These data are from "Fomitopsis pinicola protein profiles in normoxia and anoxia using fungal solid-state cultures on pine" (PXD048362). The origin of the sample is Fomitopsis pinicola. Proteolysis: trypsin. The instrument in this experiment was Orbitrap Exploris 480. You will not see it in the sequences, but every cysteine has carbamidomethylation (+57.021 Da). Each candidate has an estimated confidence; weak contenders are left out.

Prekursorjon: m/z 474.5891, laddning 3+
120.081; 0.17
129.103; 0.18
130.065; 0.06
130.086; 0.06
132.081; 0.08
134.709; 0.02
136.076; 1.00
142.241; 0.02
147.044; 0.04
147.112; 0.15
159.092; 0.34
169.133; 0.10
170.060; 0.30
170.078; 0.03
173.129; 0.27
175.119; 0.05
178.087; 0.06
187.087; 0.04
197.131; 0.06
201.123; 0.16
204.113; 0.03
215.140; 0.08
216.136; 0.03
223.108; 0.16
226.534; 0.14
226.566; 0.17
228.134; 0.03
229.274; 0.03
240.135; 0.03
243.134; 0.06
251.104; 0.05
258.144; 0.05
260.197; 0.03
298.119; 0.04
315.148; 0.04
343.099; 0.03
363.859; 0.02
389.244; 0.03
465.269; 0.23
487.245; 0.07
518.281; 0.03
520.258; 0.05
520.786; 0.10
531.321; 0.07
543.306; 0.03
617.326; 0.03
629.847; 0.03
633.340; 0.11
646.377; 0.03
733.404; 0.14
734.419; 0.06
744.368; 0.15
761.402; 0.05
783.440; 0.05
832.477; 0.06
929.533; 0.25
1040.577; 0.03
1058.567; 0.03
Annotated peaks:
m/z 147.112: y1 +K
m/z 389.244: y3 +LE
m/z 518.281: y4 +E
m/z 646.377: y5 +K
m/z 733.404: y6 +S
m/z 832.477: y7 +V
m/z 929.533: y8 +P
m/z 465.269: y8++
m/z 1058.567: y9 +E
m/z 629.847: y11++ +SL
m/z 251.104: b2 +YS
m/z 129.103: y1-H2O
m/z 130.086: y1-NH3
m/z 258.144: y2-H2O
m/z 1040.577: y9-H2O
m/z 520.786: y9-H2O++
m/z 223.108: a2
m/z 173.129: int(SL-CO)
m/z 201.123: int(SL)
m/z 215.140: int(LE-CO)
m/z 216.136: int(SK)
m/z 243.134: int(LE)
m/z 136.076: immonium Y
Top candidate: YSLEPVSKELEK
Certainty: high
Modifications: none
Chemical formula: C64H104N14O22
Monoisotopic mass: 1420.7450 Da
Explained intensity: 55%
Bonds covered: 10 of 11
Neutral mass: 1420.745 Da
Order not fixed by the main ion series: L10-E11